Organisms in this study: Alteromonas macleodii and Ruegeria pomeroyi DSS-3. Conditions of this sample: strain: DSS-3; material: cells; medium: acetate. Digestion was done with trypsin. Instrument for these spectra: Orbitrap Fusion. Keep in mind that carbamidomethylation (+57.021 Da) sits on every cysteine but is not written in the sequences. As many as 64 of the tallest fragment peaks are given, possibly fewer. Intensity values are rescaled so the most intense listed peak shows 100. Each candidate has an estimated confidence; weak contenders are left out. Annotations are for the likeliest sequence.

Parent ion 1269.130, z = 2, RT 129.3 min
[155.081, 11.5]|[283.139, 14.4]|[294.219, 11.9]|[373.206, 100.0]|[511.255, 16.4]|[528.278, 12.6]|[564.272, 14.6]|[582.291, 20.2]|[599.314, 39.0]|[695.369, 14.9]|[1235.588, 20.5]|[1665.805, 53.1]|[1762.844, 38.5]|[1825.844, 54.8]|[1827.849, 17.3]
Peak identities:
m/z 373.206: y(3)
m/z 1825.844: y(16)
m/z 1665.805: y(15)
m/z 599.314: b(7)
m/z 1235.588: y(11)
m/z 582.291: b(7)-17
m/z 511.255: b(6)-17
m/z 695.369: b(8)-17
m/z 528.278: b(6)
m/z 155.081: internal PG
Possible sequences: {"AGITANAICPGYIATEMVM[Oxidation]AIPEK": "50%", "AGITANAICPGYIATEM[Oxidation]VMAIPEK": "40%"}
Localization is not certain.